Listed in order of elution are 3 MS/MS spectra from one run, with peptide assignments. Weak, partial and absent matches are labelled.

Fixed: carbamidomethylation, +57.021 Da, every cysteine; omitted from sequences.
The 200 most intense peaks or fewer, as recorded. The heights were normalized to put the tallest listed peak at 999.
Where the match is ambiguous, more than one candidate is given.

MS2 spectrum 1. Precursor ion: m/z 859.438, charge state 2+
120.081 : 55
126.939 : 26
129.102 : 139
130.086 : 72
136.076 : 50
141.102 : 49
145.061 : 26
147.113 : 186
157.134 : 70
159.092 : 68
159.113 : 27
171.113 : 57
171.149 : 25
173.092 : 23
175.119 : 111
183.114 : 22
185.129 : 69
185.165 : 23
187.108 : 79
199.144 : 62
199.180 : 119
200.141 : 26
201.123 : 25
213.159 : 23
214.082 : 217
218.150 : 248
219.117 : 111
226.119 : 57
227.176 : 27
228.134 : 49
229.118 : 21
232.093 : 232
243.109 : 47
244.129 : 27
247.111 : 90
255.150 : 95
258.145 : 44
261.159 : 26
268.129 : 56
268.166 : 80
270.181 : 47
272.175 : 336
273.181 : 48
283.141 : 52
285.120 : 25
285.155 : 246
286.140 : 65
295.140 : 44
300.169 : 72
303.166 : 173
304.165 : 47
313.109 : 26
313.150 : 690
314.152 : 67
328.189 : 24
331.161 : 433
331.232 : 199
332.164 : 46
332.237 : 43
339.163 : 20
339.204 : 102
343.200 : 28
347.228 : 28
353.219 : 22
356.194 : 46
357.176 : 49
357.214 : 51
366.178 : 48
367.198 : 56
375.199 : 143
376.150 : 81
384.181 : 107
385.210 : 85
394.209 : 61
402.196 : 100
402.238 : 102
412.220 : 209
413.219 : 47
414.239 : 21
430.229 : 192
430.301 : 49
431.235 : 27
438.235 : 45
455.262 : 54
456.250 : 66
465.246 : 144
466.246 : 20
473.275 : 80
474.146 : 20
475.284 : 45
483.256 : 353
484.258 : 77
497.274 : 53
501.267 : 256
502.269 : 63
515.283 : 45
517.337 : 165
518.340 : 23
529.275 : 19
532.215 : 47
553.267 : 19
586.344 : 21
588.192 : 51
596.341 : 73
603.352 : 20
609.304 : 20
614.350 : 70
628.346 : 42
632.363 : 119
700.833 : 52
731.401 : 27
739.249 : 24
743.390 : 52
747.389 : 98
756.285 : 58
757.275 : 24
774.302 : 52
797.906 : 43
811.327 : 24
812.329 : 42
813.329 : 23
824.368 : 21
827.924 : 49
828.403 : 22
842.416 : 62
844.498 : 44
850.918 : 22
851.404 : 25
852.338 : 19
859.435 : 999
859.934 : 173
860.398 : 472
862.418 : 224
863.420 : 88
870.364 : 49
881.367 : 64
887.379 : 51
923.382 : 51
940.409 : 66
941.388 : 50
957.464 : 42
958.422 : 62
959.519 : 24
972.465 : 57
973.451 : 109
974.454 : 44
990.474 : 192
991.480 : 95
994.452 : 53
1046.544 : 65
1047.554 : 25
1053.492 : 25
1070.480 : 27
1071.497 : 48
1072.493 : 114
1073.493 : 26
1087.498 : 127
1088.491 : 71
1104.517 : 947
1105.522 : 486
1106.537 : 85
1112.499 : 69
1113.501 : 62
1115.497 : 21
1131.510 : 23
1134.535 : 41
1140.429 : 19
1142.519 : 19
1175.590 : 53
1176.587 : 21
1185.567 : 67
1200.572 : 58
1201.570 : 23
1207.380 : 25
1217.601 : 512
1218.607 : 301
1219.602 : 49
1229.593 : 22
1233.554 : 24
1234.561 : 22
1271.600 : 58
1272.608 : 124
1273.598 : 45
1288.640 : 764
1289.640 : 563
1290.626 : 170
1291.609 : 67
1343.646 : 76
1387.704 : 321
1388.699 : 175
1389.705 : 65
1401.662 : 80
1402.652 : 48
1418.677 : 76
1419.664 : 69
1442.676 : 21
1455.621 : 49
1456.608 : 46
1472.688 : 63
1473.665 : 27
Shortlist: none found
Measured neutral mass: 1716.861 Da

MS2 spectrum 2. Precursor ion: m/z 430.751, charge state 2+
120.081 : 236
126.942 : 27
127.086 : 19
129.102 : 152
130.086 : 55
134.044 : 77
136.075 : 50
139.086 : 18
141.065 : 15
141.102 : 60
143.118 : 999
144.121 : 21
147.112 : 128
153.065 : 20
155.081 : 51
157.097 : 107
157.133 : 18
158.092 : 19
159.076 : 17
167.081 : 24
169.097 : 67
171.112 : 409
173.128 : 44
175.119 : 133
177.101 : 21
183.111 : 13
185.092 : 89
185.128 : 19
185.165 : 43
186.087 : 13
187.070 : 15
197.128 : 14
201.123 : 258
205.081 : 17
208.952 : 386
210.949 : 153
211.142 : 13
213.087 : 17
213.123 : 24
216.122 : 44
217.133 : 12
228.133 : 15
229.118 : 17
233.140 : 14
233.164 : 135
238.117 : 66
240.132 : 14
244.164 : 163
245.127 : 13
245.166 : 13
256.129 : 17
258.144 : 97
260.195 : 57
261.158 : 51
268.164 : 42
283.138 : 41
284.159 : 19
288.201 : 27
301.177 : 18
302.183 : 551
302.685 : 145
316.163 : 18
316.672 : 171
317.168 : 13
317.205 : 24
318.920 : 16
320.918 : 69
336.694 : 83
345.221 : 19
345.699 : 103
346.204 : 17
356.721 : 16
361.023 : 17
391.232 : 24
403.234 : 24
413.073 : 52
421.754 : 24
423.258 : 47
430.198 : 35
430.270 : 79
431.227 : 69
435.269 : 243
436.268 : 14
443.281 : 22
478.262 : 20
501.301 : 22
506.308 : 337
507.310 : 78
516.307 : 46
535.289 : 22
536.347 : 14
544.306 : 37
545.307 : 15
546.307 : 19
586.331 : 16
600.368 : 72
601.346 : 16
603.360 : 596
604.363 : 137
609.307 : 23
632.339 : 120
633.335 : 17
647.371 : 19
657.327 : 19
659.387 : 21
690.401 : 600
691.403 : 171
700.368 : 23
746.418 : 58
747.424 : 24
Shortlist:
#1 GLSPAFLR	0.85
#2 none of these	0.15
Elemental formula: C40H65N11O10
Explained intensity: 57%
Backbone bonds with an ion: 6 of 7
Measured neutral mass: 859.487 Da
Marked peaks: 175.119 y1, 288.201 y2, 435.269 y3, 506.308 y4, 603.360 y5, 302.183 y5^2, 345.699 y6^2, 171.112 b2, 258.144 b3, 158.092 y1-NH3, 586.331 y5-NH3, 336.694 y6-H2O^2, 240.132 b3-H2O, 143.118 a2, 141.102 int(PA-CO), 157.097 int(SP-CO), 167.081 int(SP-H2O), 169.097 int(PA), 173.128 int(LS-CO), 183.111 int(LS-H2O), 185.092 int(SP), 201.123 int(LS), 233.164 int(FL-CO), 238.117 int(SPA-H2O), 256.129 int(SPA), 261.158 int(FL), 316.163 int(PAF), 120.081 F immonium, 144.121 a2 iso1, 302.685 y5^2 iso1, 346.204 y6^2 iso1, 507.310 y4 iso1, 604.363 y5 iso1

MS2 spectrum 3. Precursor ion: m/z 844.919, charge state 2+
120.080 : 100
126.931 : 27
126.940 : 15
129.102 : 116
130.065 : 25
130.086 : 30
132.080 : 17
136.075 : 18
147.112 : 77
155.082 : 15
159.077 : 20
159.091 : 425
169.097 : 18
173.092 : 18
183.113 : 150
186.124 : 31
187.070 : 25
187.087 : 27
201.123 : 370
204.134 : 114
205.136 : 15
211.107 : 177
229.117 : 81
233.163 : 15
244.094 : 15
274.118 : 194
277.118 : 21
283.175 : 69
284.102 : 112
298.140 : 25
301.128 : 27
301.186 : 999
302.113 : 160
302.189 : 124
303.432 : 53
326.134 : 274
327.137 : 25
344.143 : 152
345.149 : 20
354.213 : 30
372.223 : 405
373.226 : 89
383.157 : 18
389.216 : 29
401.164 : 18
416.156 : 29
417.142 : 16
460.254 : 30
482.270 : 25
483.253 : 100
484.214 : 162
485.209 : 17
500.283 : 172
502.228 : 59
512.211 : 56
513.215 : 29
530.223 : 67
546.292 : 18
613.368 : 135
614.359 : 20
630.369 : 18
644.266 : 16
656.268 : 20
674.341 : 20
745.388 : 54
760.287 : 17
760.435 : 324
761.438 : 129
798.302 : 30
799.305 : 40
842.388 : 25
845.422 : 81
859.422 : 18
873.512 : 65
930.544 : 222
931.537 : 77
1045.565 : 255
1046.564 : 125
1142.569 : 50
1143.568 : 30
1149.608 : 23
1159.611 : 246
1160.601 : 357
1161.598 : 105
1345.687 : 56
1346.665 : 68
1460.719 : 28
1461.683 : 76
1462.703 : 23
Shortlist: no peptide assigned
Measured neutral mass: 1687.823 Da

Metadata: Sample: Stylophora pistillata. The study asks how two pocilloporid corals, Stylophora pistillata and Pocillopora damicornis, adjust their proteomes to ocean acidification. Colonies were kept for about two months in seawater at control (~480 ppm), moderate (~940 ppm) or high (~2800 ppm) pCO2, and whole-body tissue was analysed by label-free quantitative proteomics with three or more replicates per species and treatment. Sample conditions: material: whole body tissue; treatment: seawater pCO2 ~940 ppm; time: 62 days; medium: seawater at 28 C; method: Q Exactive HF, label-free. Protease for the digest: trypsin. Peptide fragmentation: HCD.